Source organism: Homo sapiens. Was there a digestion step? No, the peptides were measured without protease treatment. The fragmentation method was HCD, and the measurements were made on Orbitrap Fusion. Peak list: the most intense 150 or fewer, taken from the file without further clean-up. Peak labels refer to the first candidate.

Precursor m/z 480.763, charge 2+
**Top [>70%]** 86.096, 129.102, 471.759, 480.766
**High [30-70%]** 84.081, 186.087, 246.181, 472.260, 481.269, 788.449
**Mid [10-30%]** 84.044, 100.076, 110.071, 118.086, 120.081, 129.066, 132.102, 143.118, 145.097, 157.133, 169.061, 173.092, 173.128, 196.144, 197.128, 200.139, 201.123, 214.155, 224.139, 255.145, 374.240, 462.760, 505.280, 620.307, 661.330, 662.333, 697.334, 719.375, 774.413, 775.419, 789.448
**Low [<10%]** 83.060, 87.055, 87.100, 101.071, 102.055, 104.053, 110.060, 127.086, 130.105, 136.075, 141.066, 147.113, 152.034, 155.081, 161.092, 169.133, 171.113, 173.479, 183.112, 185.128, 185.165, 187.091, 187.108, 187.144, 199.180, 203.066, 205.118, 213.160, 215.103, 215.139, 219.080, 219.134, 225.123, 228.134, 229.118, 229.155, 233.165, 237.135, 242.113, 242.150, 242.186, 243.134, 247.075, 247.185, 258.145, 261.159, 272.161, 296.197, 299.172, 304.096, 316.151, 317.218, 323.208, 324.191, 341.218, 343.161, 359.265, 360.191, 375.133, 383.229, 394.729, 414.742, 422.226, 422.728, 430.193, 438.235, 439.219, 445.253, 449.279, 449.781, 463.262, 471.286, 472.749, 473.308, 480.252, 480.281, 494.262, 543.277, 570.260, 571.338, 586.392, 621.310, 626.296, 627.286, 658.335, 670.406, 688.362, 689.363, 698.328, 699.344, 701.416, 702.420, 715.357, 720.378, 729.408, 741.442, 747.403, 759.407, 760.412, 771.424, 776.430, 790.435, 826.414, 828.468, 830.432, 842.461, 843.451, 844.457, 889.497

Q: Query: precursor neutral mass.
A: Take the m/z, subtract 1.00728, multiply what remains by 2, and you get 959.511 Da.

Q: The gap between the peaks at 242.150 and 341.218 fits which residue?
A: Difference 99.068, in line with valine (V) (residue mass 99.068).

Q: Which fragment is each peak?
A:
118.086 y1 +V
246.181 y2 +K
317.218 y3 +A
374.240 y4 +G
505.280 y5 +M
620.307 y6 +D
719.375 y7 +V
360.191 y7^2
242.150 b2 +QL
341.218 b3 +V
422.226 b8^2
100.076 y1-H2O
229.155 y2-NH3
224.139 b2-H2O
225.123 b2-NH3
323.208 b3-H2O
324.191 b3-NH3
438.235 b4-H2O
439.219 b4-NH3
570.260 b5-NH3
626.296 b6-H2O
627.286 b6-NH3
697.334 b7-H2O
826.414 b8-NH3
101.071 a1
214.155 a2
471.759 prec-H2O^2
480.766 prec^2
304.096 int(DMG)
375.133 int(DMGA)
84.044 imm. Q-NH3
84.081 imm. K-NH3
86.096 imm. L/I
104.053 imm. M
87.100 imm. L/I M+1
247.185 y2 M+1
422.728 b8^2 M+1
472.260 prec-H2O^2 M+1
481.269 prec^2 M+1
621.310 y6 M+1
720.378 y7 M+1

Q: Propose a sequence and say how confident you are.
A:
  QLVDMGAKV, probability 0.99
Probable co-eluting peptide: ATSDLNIKV (2+), giving b2 173.092, y3 359.265, y4 473.308, y5 586.392, y6 701.416, b7 715.357, y7 788.449, b8 843.451, y8 889.497